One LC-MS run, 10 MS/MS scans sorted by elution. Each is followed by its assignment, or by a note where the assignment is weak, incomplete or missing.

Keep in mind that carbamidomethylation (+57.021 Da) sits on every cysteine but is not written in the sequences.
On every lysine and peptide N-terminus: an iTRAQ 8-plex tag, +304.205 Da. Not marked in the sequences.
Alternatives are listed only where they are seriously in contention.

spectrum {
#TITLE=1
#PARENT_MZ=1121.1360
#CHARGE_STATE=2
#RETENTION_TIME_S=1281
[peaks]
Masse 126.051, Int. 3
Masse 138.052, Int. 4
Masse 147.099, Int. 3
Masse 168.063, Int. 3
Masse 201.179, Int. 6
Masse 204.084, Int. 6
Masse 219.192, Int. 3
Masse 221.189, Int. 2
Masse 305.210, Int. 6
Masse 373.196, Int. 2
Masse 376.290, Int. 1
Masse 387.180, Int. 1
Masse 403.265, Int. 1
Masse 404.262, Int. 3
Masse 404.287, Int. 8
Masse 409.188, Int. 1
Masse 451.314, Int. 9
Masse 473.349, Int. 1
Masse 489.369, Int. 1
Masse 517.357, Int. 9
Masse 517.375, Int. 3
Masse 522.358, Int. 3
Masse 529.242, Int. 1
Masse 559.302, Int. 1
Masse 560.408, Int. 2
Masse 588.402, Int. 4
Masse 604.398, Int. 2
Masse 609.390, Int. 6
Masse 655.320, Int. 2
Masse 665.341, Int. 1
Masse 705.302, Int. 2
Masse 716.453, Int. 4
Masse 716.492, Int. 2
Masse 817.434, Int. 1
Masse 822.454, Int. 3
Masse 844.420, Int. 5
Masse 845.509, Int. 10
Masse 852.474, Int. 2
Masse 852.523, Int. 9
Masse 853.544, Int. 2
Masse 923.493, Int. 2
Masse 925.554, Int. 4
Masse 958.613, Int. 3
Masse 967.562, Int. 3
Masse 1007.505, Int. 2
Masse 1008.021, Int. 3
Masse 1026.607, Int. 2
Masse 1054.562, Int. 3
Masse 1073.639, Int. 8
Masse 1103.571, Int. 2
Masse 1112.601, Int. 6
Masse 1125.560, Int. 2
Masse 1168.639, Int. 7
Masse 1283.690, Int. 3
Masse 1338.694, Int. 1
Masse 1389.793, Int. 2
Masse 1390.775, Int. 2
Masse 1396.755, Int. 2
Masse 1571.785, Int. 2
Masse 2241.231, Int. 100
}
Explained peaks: 451.314 (y1), 522.358 (y2), 609.390 (y3), 852.523 (y6), 1054.562 (y8), 404.287 (b1), 517.357 (b2), 588.402 (b3), 716.453 (b4), 845.509 (b5), 376.290 (a1), 489.369 (a2), 560.408 (a3), 1112.601 (prec-NH3++), 2241.231 (prec)
First choice: VIAQEIDNSN(deam)GSVSAK
Estimated confidence: leaning, 80%
Alternatives: VIAQEIDNSNGSVSAK at M+1 - doubtful, 10%
A deamidated peptide is hard to tell from a heavier isotope of the unmodified one.

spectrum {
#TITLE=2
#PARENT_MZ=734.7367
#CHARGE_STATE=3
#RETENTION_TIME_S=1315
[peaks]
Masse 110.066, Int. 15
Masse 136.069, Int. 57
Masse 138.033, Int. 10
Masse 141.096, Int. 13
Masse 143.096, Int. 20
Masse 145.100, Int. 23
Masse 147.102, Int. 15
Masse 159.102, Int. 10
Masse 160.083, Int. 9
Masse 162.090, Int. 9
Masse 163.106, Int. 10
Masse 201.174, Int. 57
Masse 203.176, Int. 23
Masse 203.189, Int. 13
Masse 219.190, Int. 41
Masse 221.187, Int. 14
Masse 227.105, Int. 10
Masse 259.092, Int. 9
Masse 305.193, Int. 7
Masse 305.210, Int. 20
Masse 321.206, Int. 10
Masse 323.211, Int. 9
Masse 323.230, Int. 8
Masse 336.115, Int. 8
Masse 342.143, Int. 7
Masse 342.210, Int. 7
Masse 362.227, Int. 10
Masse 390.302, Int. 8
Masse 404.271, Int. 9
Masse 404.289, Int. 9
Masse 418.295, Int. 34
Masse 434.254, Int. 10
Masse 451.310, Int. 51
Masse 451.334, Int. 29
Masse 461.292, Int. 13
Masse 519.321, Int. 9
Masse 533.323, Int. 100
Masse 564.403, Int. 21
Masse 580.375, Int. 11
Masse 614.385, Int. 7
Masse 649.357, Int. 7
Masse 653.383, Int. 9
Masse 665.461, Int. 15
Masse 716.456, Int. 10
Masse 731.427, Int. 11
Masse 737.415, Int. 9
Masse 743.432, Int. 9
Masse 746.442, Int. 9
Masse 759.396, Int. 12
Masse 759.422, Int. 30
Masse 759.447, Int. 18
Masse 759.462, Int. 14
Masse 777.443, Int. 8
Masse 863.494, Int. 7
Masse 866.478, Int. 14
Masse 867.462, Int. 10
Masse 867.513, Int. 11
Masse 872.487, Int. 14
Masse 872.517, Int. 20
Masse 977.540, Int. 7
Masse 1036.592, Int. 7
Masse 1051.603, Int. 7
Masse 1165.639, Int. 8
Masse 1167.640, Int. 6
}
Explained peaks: 451.310 (y1), 564.403 (y2), 665.461 (y3), 867.513 (y5), 434.254 (y5++), 418.295 (b1), 533.323 (b2), 759.422 (b4), 872.517 (b5), 977.540 (y6-H2O), 390.302 (a1), 731.427 (a4), 305.210 (intact tag)
First choice: LDPEIYGDQN(deam)STIK
Estimated confidence: fairly confident, 85%
Alternatives: LDPEIYGDQNSTIK at M+1 - doubtful, 5%
A deamidated peptide is hard to tell from a heavier isotope of the unmodified one.
Modified residues: deamidation on N10; Molecular formula: C83[13C]14H156N22[15N]2O33; Error: +9.3 ppm; Cleavages seen: 8 of 13; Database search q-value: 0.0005

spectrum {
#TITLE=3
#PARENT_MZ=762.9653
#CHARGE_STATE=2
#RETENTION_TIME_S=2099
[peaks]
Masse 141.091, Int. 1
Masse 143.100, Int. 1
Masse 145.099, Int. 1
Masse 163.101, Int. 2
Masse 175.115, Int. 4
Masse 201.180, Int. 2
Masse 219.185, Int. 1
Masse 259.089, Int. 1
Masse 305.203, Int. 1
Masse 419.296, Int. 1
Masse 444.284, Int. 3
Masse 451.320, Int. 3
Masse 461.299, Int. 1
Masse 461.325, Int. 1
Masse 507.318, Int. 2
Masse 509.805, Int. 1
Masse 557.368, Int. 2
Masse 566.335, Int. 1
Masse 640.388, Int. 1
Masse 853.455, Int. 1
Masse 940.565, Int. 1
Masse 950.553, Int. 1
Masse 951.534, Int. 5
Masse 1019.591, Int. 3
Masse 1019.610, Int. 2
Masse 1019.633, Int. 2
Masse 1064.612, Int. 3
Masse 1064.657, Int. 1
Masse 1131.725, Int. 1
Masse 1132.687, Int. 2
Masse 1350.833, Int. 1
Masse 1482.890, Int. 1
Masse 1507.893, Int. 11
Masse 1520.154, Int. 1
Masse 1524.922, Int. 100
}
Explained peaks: 175.115 (y1), 853.455 (y7), 509.805 (b6++), 566.335 (b7++), 557.368 (b2-NH3)
First choice: RIPFAELFAR at M+1
Estimated confidence: leaning, 75%
Alternatives: n/a

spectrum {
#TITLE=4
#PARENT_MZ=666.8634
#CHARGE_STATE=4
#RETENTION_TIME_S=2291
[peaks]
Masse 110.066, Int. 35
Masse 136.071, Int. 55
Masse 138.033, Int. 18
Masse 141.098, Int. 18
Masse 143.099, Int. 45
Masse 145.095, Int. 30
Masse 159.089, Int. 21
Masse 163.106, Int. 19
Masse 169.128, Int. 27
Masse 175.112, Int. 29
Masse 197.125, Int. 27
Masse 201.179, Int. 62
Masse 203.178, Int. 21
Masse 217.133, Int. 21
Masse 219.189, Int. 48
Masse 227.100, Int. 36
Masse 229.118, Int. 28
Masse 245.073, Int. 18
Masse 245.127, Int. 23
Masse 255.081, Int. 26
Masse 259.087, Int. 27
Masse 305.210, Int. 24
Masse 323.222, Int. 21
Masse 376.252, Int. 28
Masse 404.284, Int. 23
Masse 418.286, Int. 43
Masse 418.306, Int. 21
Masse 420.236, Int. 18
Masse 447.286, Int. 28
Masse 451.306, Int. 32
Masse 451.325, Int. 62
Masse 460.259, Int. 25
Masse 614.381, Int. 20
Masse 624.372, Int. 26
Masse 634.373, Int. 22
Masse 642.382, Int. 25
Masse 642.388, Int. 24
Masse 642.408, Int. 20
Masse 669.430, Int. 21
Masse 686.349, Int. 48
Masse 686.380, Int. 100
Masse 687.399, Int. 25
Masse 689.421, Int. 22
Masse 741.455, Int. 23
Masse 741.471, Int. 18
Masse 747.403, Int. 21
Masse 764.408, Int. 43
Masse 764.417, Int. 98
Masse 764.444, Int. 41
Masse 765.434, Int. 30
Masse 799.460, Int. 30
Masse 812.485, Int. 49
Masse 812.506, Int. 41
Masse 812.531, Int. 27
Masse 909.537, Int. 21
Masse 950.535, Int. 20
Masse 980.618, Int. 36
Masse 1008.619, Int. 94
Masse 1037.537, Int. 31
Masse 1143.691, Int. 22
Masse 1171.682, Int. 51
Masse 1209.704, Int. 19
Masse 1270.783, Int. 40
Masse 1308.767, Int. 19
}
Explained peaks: 764.408 (y6), 642.388 (b3), 741.455 (b4), 812.485 (b5), 909.537 (b6), 1008.619 (b7), 1171.682 (b8), 624.372 (b3-H2O), 614.381 (a3), 980.618 (a7), 305.210 (intact tag)
First choice: LSHVAPVYVINEGSEPPFFTR at M+1
Estimated confidence: doubtful, 35%
Alternatives: LSHVAPVYVIN(deam)EGSEPPFFTR - doubtful, 20%
A deamidated peptide is hard to tell from a heavier isotope of the unmodified one.

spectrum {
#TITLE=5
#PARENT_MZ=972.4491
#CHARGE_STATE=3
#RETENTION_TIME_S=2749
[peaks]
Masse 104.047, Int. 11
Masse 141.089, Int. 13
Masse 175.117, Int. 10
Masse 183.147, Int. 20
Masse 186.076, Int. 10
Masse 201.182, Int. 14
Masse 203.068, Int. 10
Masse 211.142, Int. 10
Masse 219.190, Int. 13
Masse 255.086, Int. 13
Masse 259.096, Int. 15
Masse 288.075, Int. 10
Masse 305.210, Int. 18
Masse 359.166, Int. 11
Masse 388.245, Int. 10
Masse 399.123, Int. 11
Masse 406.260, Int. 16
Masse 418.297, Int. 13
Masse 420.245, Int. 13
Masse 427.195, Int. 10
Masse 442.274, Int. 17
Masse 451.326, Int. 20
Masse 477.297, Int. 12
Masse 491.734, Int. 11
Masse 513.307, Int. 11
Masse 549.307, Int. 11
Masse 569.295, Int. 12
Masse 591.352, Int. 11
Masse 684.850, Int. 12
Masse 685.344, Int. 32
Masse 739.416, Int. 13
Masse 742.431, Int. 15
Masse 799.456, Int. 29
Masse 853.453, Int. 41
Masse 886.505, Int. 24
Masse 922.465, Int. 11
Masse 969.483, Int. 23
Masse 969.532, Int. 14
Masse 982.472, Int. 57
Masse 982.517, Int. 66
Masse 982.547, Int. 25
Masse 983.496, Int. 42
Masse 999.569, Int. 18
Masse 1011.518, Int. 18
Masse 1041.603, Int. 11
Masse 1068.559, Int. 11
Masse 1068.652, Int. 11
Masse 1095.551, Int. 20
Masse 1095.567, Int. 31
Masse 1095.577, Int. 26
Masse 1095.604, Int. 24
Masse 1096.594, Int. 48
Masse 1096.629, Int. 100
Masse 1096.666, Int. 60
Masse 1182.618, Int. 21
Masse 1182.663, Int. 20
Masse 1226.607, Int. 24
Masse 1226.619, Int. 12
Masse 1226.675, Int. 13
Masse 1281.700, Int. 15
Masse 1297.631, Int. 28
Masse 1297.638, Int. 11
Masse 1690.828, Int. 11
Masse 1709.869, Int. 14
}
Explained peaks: 406.260 (b1), 477.297 (b2), 982.472 (b6), 1095.567 (b7), 1226.607 (b8), 1297.638 (b9), 305.210 (intact tag)
First choice: TANFDELMAAAAAEGGEN(deam)GDVEENNA
Estimated confidence: doubtful, 30%
Alternatives: TANFDELMAAAAAEGGENGDVEENNA at M+1 - doubtful, 15%; TANFDELMAAAAAEGGENGDVEENN(deam)A - doubtful, 10%
A deamidated peptide is hard to tell from a heavier isotope of the unmodified one.

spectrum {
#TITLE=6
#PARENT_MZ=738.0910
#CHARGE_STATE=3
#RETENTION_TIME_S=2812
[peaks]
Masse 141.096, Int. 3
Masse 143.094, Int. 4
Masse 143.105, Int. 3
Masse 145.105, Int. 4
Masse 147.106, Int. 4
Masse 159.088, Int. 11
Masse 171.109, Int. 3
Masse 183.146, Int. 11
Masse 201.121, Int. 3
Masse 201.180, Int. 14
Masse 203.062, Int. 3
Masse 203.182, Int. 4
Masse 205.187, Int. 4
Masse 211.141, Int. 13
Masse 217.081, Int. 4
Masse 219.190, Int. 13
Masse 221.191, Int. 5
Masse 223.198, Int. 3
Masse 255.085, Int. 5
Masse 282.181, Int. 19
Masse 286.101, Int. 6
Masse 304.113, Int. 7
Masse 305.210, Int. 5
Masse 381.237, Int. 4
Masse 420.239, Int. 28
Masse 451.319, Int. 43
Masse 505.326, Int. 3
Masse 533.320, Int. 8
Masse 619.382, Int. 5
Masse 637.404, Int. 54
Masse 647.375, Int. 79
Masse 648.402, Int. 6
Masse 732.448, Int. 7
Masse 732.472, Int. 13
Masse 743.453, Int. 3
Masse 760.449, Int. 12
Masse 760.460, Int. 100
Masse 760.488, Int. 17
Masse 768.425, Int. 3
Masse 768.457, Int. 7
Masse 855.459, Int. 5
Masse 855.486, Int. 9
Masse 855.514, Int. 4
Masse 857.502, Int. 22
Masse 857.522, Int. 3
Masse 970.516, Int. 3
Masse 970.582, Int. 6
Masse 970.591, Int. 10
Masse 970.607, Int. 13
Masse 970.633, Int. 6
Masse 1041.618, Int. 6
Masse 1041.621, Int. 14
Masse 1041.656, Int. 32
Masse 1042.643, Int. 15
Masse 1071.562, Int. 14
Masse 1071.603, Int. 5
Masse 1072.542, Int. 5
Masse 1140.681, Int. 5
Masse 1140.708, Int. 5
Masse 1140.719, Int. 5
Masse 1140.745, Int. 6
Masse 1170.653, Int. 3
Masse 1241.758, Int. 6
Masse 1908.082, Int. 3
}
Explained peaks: 451.319 (y1), 637.404 (y2), 768.425 (y3), 855.459 (y4), 970.516 (y5), 1071.562 (y6), 420.239 (b1), 533.320 (b2), 647.375 (b3), 760.449 (b4), 857.502 (b5), 970.591 (b6), 1041.621 (b7), 1140.681 (b8), 1241.758 (b9), 505.326 (a2), 619.382 (a3), 201.121 (VT internal), 217.081 (TD internal), 282.181 (PLA internal), 286.101 (TDS-H2O internal), 304.113 (TDS internal), 305.210 (intact tag)
First choice: DLNLPLAVTDSMWK at M+1
Estimated confidence: confident, 99%
Alternatives: n/a
Modified residues: only the fixed ones; Molecular formula: C86[13C]14H163N23[15N]2O28S; Cleavages seen: 13 of 13; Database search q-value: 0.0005

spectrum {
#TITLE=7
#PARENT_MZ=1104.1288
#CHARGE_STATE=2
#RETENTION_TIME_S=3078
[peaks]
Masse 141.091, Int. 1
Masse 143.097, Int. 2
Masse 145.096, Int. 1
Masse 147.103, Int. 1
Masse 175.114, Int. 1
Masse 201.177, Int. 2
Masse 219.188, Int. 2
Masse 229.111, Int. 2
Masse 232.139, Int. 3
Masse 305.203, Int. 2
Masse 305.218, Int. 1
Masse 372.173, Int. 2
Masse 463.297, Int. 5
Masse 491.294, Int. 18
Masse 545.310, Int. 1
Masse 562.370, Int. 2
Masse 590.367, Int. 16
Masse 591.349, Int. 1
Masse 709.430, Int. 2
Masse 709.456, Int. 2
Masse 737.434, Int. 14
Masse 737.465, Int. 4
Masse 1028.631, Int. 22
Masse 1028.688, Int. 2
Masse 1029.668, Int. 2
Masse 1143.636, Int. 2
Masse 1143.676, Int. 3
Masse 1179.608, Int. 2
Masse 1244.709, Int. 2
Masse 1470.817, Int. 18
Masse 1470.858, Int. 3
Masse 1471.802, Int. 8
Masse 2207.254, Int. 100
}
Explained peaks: 232.139 (y2), 545.310 (y5), 1028.631 (y10), 1143.636 (y11), 1244.709 (y12), 1470.817 (y14), 491.294 (b1), 590.367 (b2), 737.434 (b3), 1179.608 (b7), 463.297 (a1), 562.370 (a2), 709.430 (a3)
First choice: WVFPETN(deam)TGIIVLAEGR
Estimated confidence: confident, 99%
Alternatives: n/a
Modified residues: deamidation on N7; Molecular formula: C95[13C]7H159N24[15N]O29; Error: +22.2 ppm; Cleavages seen: 8 of 16; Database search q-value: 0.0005; Source protein: Adenosylhomocysteinase (Ahy_B03g061767, A0A444ZRU7); Protein's organism: Arachis hypogaea

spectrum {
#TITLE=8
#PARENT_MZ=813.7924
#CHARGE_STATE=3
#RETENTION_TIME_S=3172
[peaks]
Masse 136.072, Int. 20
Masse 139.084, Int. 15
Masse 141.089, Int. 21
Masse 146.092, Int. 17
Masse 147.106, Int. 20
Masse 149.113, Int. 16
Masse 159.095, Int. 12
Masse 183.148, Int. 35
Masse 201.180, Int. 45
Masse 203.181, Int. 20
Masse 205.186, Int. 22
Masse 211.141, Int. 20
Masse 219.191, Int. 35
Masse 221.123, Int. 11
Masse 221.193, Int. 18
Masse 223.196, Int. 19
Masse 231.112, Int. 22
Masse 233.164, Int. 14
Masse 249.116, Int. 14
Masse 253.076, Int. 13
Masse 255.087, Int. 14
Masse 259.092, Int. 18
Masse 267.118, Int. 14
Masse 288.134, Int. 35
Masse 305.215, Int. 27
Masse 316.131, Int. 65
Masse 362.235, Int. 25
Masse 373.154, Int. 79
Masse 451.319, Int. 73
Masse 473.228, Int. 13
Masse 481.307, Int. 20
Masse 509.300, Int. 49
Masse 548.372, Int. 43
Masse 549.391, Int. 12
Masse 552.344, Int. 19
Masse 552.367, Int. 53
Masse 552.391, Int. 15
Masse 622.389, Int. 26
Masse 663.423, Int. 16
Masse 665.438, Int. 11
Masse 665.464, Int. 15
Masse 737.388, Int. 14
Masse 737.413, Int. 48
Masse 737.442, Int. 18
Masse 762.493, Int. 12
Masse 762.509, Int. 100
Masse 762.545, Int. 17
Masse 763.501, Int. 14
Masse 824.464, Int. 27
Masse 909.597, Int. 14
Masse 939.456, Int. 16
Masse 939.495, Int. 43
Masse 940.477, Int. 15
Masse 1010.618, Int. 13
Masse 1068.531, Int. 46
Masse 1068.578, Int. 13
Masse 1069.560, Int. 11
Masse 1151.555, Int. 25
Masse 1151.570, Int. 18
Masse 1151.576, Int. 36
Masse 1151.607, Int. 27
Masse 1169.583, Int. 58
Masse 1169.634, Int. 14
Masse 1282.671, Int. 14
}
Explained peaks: 451.319 (y1), 552.367 (y2), 665.438 (y3), 762.509 (y4), 1010.618 (y6), 362.235 (b1), 509.300 (b2), 622.389 (b3), 737.413 (b4), 939.456 (b6), 1068.531 (b7), 1169.583 (b8), 1282.671 (b9), 1151.555 (b8-H2O), 481.307 (a2), 305.215 (intact tag)
First choice: GFLN(deam)SDETLFTFPLTK
Estimated confidence: confident, 99%
Alternatives: n/a
Modified residues: deamidation on N4; Molecular formula: C100[13C]14H175N23[15N]2O33; Error: +14.7 ppm; Cleavages seen: 13 of 15; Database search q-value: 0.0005

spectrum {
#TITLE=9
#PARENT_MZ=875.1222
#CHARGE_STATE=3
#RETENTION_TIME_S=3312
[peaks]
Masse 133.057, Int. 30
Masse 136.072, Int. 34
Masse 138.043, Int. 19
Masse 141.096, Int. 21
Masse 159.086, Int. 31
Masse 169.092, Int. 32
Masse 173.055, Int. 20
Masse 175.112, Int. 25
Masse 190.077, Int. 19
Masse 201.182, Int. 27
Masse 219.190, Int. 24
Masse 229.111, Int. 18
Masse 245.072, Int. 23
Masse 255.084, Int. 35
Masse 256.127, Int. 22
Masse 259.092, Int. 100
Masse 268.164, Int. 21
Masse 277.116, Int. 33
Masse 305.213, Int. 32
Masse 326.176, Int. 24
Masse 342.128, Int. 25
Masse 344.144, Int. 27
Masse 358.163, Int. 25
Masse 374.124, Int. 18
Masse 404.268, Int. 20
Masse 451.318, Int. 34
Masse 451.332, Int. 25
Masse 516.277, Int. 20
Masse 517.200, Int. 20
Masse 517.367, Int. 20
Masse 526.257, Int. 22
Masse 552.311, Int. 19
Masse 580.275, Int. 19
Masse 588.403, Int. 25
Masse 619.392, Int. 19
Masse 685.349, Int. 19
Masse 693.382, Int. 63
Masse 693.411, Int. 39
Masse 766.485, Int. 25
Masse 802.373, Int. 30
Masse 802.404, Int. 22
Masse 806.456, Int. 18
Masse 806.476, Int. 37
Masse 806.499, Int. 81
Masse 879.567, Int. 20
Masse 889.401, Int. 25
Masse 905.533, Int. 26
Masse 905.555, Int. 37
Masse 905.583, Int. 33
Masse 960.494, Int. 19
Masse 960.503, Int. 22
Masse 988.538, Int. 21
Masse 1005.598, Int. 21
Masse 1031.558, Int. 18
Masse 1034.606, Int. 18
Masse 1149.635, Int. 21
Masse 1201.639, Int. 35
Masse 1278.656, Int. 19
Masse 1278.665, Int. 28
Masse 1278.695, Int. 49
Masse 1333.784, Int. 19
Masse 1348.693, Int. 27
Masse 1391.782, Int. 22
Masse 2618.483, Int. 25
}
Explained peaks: 277.116 (y3), 802.373 (y8), 889.401 (y9), 693.382 (b4), 806.476 (b5), 905.533 (b6), 1034.606 (b7), 1149.635 (b8), 1278.656 (b9), 173.055 (y2-NH3), 517.200 (y5-H2O), 552.311 (a3), 305.213 (intact tag)
First choice: GSMIIVEDELETLSPAVEESGN
Estimated confidence: fairly confident, 90%
Alternatives: n/a
Modified residues: only the fixed ones; Molecular formula: C104[13C]7H183N26[15N]O43S; Error: +21.3 ppm; Cleavages seen: 9 of 21; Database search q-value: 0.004; Peptide ends: one end was not made by the enzyme

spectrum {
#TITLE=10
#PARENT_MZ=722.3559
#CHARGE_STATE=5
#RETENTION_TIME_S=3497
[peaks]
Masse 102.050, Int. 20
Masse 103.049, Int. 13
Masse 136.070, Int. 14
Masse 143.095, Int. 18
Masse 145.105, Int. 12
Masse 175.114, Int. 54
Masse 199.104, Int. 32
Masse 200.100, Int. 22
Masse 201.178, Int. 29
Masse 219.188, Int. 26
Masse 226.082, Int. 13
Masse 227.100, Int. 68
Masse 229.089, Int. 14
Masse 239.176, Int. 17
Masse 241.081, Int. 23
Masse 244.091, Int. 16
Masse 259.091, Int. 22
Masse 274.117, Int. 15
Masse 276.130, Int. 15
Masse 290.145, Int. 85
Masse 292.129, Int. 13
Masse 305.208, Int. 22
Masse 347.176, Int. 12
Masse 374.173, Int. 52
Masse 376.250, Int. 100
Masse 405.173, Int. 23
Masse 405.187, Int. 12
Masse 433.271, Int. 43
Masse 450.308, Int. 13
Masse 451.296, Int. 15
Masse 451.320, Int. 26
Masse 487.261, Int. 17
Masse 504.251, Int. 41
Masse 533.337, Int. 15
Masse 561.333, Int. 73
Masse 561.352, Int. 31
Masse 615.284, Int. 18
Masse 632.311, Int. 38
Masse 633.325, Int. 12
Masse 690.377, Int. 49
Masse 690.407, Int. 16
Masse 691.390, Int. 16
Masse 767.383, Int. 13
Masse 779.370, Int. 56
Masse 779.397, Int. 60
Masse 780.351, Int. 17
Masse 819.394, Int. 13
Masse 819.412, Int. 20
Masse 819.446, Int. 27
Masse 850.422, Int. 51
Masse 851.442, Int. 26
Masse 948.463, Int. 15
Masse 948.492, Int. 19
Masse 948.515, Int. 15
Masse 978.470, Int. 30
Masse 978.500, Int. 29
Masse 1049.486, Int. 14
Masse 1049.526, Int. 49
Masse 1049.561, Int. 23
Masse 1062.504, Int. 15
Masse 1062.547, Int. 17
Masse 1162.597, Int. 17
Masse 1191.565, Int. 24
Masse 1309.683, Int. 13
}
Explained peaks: 290.145 (y2), 405.173 (y3), 504.251 (y4), 632.311 (y5), 779.370 (y6), 850.422 (y7), 978.470 (y8), 1049.486 (y9), 1162.597 (y10), 1309.683 (y11), 376.250 (b1), 433.271 (b2), 561.333 (b3), 690.377 (b4), 819.412 (b5), 948.463 (b6), 1062.504 (b7), 1191.565 (b8), 615.284 (y5-NH3), 533.337 (a3), 274.117 (FSG-H2O internal), 292.129 (FSG internal), 347.176 (QAF internal), 374.173 (PEF internal), 487.261 (PEFL internal)
First choice: AGQEEENEGGNIFSGFTPEFLAQAFQVDDR at M+1
Estimated confidence: leaning, 80%
Alternatives: AGQEEENEGGN(deam)IFSGFTPEFLAQAFQVDDR - doubtful, 20%
A deamidated peptide is hard to tell from a heavier isotope of the unmodified one.

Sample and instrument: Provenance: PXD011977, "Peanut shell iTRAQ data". This sample is of Arachis hypogaea origin. Recorded for this sample: run type: fraction series; material: shell; extract: high-pH reversed-phase peptide fraction; itraq channels: mixed treatment conditions. Proteins were digested with trypsin. The spectra were recorded on TripleTOF 5600.